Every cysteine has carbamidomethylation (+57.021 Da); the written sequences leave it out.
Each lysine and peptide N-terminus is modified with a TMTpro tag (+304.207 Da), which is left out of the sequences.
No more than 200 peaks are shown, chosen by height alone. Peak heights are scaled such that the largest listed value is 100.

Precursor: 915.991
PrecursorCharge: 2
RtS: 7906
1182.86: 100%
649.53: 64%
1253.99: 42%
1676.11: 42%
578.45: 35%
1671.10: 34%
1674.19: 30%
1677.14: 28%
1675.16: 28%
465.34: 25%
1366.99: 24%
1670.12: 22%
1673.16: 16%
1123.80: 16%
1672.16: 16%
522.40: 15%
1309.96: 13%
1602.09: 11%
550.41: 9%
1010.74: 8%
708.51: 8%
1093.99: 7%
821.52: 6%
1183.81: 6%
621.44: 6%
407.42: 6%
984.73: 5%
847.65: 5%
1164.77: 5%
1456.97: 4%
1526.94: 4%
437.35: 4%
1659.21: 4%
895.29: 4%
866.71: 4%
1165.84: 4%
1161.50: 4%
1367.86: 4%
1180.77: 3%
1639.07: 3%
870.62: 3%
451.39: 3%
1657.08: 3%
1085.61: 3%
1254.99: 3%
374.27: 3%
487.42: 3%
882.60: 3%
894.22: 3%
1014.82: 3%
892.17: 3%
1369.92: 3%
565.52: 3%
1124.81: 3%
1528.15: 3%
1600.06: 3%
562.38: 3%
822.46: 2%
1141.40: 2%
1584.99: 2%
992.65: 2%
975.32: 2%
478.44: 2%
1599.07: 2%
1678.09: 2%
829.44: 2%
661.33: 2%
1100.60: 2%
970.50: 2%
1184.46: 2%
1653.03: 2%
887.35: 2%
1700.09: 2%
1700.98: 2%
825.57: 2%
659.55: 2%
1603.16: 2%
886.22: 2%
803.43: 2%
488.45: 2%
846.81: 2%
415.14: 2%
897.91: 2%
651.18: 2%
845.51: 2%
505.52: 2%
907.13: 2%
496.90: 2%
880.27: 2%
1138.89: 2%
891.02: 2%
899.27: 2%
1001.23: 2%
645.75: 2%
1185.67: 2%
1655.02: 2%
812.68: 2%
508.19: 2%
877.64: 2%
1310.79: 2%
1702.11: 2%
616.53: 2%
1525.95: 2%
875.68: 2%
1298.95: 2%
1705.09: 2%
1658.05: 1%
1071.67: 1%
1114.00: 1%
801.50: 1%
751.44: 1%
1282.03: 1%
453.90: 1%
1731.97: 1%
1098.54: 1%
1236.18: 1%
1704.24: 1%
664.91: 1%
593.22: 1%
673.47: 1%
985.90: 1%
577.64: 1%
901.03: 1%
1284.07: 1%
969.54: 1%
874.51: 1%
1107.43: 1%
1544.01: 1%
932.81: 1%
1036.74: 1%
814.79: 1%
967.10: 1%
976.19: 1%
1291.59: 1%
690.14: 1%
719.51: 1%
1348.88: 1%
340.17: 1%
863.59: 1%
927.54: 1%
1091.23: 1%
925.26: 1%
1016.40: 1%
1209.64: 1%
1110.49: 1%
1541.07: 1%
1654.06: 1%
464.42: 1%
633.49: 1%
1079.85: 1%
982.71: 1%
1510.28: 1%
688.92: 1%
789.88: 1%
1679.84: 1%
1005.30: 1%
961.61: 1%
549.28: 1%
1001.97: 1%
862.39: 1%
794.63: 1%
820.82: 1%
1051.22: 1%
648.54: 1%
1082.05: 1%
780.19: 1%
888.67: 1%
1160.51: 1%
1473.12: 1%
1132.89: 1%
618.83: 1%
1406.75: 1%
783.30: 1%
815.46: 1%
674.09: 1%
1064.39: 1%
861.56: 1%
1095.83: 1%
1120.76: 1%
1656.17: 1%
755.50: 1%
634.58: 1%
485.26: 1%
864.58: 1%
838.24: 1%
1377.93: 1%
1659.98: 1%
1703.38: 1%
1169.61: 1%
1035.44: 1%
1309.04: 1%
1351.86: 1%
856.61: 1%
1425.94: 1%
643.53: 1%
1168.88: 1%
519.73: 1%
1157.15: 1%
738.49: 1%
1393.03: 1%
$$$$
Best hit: CLAPTYLGEFSLR
Reliability: 99%
Modified residues: only the fixed ones | Elemental formula: C77[13C]7H132N18[15N]2O23S | Monoisotopic mass: 1829.9670 Da | Intensity explained: 47% | Cleavages seen: 11 of 12 | From protein: Deoxyhypusine synthase (DHPS, P49366) | Species: Homo sapiens | Precursor neutral mass: 1829.967 Da | Residues the ladder does not order: S11-L12
Fragment ions: 522.40 = y4; 708.51 = y6; 821.52 = y7; 984.73 = y8; 1085.61 = y9; 1182.86 = y10; 1253.99 = y11; 1366.99 = y12; 465.34 = b1; 578.45 = b2; 649.53 = b3; 847.65 = b5; 1010.74 = b6; 1123.80 = b7; 1180.77 = b8; 1309.96 = b9; 1456.97 = b10; 1657.08 = b12; 1164.77 = y10-18; 992.65 = b6-18; 1639.07 = b12-18; 437.35 = a1; 550.41 = a2; 621.44 = a3; 822.46 = y7 isotope; 985.90 = y8 isotope; 1124.81 = b7 isotope; 1183.81 = y10 isotope; 1254.99 = y11 isotope; 1310.79 = b9 isotope; 1367.86 = y12 isotope; 1658.05 = b12 isotope

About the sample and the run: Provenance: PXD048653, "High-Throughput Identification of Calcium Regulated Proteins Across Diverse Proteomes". Sample species: Homo sapiens. Sample conditions: strain: HEK293T; material: cell lysate, soluble fraction after heating; treatment: thermal gradient 42-62 °C (PISA). Digestion of the proteins employed trypsin. Instrument: Orbitrap Eclipse, CID. Expect fragment mass errors of up to 0.5 m/z.